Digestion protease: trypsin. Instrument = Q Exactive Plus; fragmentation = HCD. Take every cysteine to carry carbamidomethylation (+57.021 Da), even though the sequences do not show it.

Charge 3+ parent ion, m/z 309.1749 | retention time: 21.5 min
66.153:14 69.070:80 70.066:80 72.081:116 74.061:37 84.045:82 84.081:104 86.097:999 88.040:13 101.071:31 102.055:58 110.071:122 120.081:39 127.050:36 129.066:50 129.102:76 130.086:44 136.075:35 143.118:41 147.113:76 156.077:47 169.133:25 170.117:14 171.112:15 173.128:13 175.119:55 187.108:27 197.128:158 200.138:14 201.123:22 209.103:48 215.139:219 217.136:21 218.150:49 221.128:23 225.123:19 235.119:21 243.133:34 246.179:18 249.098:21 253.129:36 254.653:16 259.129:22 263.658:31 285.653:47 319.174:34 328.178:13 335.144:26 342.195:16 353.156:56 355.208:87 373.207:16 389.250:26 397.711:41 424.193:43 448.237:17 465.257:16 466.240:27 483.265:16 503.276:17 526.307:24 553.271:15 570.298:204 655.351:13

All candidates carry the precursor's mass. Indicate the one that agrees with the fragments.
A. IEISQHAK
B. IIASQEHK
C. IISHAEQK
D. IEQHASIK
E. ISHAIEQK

Candidate A. Compare the matched b and y ions: 9 for A, 2 for B, 2 for C, 4 for D and 3 for E.

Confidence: 99%
Identified fragments: 74.061 [y1++]; 84.045 [imm. E-H2O]; 84.081 [imm. K-NH3]; 86.097 [imm. L/I]; 101.071 [imm. Q]; 102.055 [imm. E]; 110.071 [imm. H]; 129.102 [y1-H2O]; 130.086 [y1-NH3]; 147.113 [y1]; 200.138 [y2-H2O]; 201.123 [y2-NH3]; 209.103 [int. HA]; 215.139 [a2]; 218.150 [y2]; 225.123 [b2-H2O]; 243.133 [b2]; 285.653 [y5++]; 335.144 [int. SQH-H2O]; 342.195 [y6++]; 353.156 [int. SQH]; 355.208 [y3]; 397.711 [y7-H2O++]; 424.193 [int. SQHA]; 465.257 [y4-H2O]; 466.240 [y4-NH3]; 483.265 [y4]; 553.271 [y5-NH3]; 570.298 [y5]